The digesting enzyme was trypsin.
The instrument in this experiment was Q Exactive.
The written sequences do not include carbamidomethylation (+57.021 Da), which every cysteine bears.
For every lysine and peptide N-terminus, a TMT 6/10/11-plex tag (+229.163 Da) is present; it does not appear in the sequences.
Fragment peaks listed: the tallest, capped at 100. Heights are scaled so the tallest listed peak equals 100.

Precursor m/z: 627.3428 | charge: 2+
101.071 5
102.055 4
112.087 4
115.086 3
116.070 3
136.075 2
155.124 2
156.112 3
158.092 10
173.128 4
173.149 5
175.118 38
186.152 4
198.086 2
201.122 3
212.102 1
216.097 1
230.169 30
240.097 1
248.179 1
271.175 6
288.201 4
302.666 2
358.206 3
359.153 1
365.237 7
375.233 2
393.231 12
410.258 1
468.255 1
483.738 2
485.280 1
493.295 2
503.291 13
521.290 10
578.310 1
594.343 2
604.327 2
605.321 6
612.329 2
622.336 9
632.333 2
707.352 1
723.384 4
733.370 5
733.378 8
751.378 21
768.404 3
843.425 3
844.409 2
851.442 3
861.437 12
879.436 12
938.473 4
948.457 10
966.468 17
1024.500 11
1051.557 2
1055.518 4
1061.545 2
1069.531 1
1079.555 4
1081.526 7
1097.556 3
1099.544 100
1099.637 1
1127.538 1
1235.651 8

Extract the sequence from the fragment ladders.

Precursor m/z 627.3428, charge 2+, neutral mass 1252.671 Da.

Beginning at water plus a proton (19.018), read the y ions from the C-terminus:
y1 175.118: +156.100 = R
y2 288.201: +113.083 = L/I
y3 375.233: +87.032 = S
y4 503.291: +128.058 = Q
y5 632.333: +129.042 = E
y6 733.378: +101.045 = T
y7 861.437: +128.059 = Q
What is left from the last y ion to MH+: 392.24 = Y with the terminal +229.16

b series | from N-terminus | start H+ (1.007):
b1 393.231: +392.224 = Y with the terminal +229.16
b2 521.290: +128.059 = Q
b3 622.336: +101.046 = T
b4 751.378: +129.042 = E
b5 879.436: +128.058 = Q
b6 966.468: +87.032 = S
b7 1079.555: +113.087 = L/I
Interval from the last b ion to the full peptide (MH+ less H2O): 156.11 = R

matched_peptide = YQTEQSLR; calculated_mass = 1252.661 Da. The ladders do not distinguish L from I.

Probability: 90%
Identified fragments: 175.12 = y1 +R, 288.20 = y2 +L, 375.23 = y3 +S, 503.29 = y4 +Q, 632.33 = y5 +E, 733.38 = y6 +T, 861.44 = y7 +Q, 393.23 = b1 +Y, 521.29 = b2 +Q, 622.34 = b3 +T, 751.38 = b4 +E, 879.44 = b5 +Q, 966.47 = b6 +S, 1079.56 = b7 +L, 158.09 = y1-NH3, 271.18 = y2-NH3, 358.21 = y3-NH3, 485.28 = y4-H2O, 843.43 = y7-H2O, 844.41 = y7-NH3, 604.33 = b3-H2O, 733.37 = b4-H2O, 948.46 = b6-H2O, 1061.55 = b7-H2O, 365.24 = a1, 493.30 = a2, 594.34 = a3, 723.38 = a4, 851.44 = a5, 938.47 = a6, 1051.56 = a7, 173.13 = internal SL-CO, 198.09 = internal QS-H2O, 201.12 = internal SL, 216.10 = internal QS, 359.15 = internal QTE, 101.07 = immonium Q, 102.06 = immonium E, 112.09 = immonium R-NH3, 136.08 = immonium Y, 230.17 = tag ion